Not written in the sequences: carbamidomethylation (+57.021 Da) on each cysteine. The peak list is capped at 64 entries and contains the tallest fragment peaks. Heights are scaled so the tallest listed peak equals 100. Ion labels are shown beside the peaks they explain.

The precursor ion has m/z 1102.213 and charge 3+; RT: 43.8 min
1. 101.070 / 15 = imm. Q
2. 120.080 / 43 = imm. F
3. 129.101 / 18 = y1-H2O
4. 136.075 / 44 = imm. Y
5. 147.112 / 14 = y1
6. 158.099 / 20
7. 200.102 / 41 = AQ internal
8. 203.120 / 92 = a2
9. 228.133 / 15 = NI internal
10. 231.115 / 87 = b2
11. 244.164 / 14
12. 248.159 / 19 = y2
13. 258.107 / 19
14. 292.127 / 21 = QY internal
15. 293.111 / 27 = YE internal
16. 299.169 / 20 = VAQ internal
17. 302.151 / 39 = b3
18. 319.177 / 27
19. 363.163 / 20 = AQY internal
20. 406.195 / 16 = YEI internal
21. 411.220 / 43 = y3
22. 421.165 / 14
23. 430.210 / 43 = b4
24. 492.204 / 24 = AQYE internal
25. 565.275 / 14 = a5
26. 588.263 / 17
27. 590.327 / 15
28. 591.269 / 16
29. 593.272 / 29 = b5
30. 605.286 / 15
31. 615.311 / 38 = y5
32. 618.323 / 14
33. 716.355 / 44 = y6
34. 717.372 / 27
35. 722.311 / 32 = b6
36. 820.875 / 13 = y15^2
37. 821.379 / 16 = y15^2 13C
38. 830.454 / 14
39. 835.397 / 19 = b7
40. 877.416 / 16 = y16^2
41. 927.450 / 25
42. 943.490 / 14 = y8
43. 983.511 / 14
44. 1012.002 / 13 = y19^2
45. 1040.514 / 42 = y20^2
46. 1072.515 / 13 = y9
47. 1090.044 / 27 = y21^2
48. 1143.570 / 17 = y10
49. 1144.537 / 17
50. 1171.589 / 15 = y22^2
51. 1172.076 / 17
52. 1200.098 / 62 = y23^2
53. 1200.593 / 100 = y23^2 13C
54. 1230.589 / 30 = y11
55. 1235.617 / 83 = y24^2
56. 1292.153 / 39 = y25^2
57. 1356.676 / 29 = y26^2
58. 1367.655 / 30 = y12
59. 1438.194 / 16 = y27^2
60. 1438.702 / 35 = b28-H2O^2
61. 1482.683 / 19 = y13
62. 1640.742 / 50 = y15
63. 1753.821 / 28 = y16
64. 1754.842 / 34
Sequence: MVAQYEIAGYVGGLVLGTDHSAENITGFYTK
How sure: almost certain
Molecular formula: C149H226N36O47S
Explained intensity: 83%
Source protein: NH(3)-dependent NAD(+) synthetase (nadE, Q9KMW1)
Location: 149-179
Protein's organism: Vibrio cholerae
Residues the ladder does not order: M1-V2, G13-V15, G17-T18, N24-I25, G27-F28

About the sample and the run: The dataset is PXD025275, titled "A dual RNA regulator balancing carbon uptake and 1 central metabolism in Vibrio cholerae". The sample analysed here came from Vibrio cholerae O1 biovar El Tor str. N16961. Digestion was done with trypsin. Mass spectrometer: Q Exactive Plus. Fragmentation method: HCD.